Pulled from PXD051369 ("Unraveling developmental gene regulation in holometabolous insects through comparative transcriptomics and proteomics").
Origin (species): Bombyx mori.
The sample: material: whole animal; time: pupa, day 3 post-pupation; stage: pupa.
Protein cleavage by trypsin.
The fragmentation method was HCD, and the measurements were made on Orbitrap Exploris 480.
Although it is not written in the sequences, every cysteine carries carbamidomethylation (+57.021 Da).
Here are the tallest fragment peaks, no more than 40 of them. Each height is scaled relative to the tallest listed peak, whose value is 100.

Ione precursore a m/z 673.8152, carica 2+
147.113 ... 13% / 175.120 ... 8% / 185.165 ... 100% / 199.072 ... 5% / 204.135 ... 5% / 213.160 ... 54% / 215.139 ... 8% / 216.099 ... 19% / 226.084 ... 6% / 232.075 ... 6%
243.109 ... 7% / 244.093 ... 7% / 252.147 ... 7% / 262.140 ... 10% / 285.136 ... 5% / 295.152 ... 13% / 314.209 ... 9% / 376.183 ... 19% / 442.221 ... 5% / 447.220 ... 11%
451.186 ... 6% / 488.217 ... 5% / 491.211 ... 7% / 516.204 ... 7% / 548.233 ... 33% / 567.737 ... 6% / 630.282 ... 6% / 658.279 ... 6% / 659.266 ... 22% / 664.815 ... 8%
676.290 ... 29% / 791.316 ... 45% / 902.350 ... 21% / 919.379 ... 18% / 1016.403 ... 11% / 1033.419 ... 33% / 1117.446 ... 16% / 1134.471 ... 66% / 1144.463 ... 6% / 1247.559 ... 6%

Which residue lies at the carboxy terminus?
K (lysine).

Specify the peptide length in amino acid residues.
Peptide length = 12 residues.

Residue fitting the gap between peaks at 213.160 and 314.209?
The peaks are 101.049 apart, matching threonine (T) with residue mass 101.048.

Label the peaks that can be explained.
147.113: y(1) +K, 262.140: y(2) +D, 376.183: y(3) +N, 491.211: y(4) +D, 548.233: y(5) +G, 676.290: y(6) +Q, 791.316: y(7) +D, 919.379: y(8) +Q, 1033.419: y(9) +N, 1134.471: y(10) +T, 567.737: y(10)++, 1247.559: y(11) +L, 213.160: b(2) +VL, 314.209: b(3) +T, 658.279: y(6)-H2O, 659.266: y(6)-NH3, 902.350: y(8)-NH3, 451.186: y(8)-H2O++, 1016.403: y(9)-NH3, 1117.446: y(10)-NH3, 185.165: a(2), 664.815: prec-H2O++, 215.139: int LT, 216.099: int TN, 243.109: int NQ, 244.093: int QD

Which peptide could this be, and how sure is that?
VLTNQDQGDNDK
Confidence in the match: firm, 99%

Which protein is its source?
mannose-6-phosphate isomerase (101739279, A0A8R2AK72), residues 170 to 181.

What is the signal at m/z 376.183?
The peak at m/z 376.183 belongs to y(3), i.e. the last 3 residues (NDK), charge 1+.